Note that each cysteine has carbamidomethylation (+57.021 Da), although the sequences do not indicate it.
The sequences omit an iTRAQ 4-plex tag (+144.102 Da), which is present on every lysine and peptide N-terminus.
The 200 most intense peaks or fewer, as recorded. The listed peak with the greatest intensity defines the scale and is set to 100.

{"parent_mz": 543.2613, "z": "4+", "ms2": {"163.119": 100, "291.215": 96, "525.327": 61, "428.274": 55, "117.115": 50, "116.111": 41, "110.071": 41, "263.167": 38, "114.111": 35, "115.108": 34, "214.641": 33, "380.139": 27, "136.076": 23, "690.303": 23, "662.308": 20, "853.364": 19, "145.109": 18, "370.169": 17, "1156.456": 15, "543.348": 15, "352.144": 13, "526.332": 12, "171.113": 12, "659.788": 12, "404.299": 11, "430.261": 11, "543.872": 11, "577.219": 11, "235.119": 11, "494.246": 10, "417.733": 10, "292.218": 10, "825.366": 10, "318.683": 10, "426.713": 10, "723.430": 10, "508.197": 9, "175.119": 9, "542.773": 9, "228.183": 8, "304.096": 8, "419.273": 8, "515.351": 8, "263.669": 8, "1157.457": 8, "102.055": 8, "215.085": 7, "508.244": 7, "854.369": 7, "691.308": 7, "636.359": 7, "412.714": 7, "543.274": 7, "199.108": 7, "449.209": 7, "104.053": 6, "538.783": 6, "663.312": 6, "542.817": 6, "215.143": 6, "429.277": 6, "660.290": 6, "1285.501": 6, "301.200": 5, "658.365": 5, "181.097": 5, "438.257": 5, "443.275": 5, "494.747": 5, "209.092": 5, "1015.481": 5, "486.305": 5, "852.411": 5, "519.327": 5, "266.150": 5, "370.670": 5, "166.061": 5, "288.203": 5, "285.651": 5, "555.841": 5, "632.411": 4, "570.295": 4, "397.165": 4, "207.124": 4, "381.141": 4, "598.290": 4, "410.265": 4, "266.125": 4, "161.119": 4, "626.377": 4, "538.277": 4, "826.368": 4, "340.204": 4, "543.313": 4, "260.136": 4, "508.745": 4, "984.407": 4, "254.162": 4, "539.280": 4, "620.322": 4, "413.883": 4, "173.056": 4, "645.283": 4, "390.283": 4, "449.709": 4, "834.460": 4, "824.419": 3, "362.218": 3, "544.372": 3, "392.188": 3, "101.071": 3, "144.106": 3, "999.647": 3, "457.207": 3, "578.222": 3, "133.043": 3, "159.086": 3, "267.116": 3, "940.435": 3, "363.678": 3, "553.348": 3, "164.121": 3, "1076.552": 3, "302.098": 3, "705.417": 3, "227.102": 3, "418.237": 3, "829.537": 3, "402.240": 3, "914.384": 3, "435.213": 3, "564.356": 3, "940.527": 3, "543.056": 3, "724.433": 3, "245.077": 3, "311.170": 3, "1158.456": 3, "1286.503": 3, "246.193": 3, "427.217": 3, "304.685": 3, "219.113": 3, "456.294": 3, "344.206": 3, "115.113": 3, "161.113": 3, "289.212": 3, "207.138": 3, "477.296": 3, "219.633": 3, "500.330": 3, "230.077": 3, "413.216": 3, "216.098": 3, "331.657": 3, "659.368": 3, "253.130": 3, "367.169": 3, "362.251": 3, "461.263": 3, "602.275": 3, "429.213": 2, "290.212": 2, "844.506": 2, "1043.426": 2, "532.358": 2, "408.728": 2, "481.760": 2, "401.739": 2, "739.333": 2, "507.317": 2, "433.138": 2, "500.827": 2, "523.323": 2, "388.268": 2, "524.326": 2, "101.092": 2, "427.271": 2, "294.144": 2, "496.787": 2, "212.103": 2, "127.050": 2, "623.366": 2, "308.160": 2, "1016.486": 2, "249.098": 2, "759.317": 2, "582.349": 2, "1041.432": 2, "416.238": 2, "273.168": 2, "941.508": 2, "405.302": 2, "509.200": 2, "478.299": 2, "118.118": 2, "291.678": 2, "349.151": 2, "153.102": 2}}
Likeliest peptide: CVHQ[-17.0265]SLYMGDEPTPHK (0.70) / something unlisted (0.30)
Precursor neutral mass: 2169.016 Da
What each peak is:
imm. E 102.055
imm. M 104.053
imm. H 110.071
tag reporter 114.111
tag reporter 115.108
tag reporter 115.113
tag reporter 116.111
tag reporter 117.115
tag reporter 13C 118.118
imm. C(cam) 133.043
imm. Y 136.076
cleaved tag 145.109
PT-CO internal 171.113
GD internal 173.056
PT-H2O internal 181.097
PT internal 199.108
PH-CO internal 207.124
EP-H2O internal 209.092
y2 2+ 214.641
y2 2+ 13C 215.143
EP internal 227.102
PH internal 235.119
DE internal 245.077
HQ[-17.0265] internal 249.098
y3 2+ 263.167
y3 2+ 13C 263.669
y1 291.215
y1 13C 292.218
GDE internal 302.098
MGD internal 304.096
y4-H2O 2+ 304.685
y5 2+ 362.218
b5 2+ 370.169
b5 2+ 13C 370.670
y2-H2O 410.265
y6-H2O 2+ 417.733
y6-H2O 2+ 13C 418.237
b6 2+ 426.713
b6 2+ 13C 427.217
y2 428.274
y2 13C 429.277
MGDE internal 433.138
y3-H2O 507.317
b7 2+ 508.244
b7 2+ 13C 508.745
y3 525.327
y3 13C 526.332
b9 2+ 602.275
y4 626.377
b10 2+ 659.788
b10 2+ 13C 660.290
y5-H2O 705.417
y5 723.430
y5 13C 724.433
b5 739.333
a6 824.419
y6-H2O 834.460
b6 852.411
b7 1015.481
b7 13C 1016.486

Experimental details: The specimen is from Mus musculus. Sample conditions: material: sperm; itraq mix: Cmtm4 knockout and wild type. Protein cleavage by trypsin. Mass spectrometer: Q Exactive.